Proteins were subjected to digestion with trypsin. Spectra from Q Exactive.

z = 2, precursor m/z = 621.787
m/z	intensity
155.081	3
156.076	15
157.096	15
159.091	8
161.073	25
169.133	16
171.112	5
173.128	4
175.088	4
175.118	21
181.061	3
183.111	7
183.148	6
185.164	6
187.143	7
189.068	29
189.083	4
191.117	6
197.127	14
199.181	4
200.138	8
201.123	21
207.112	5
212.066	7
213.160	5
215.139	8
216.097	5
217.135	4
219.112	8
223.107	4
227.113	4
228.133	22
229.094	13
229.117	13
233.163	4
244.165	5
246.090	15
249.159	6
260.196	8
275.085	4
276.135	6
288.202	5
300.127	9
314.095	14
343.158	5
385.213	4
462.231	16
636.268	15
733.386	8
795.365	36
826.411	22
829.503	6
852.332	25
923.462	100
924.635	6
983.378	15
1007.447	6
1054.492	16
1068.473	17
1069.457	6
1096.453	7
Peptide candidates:
1) GMMPGIQDMLK with a sodium ion in place of a proton (+21.982 Da); the site is not settled 0.90
Observed mass: 1241.559 Da
Assignments: {"y2": 260.20, "y7": 826.41, "y8": 923.46, "y8^2": 462.23, "y9": 1054.49, "b2": 189.07, "b8": 852.33, "b9": 983.38, "b10": 1096.45, "a2": 161.07}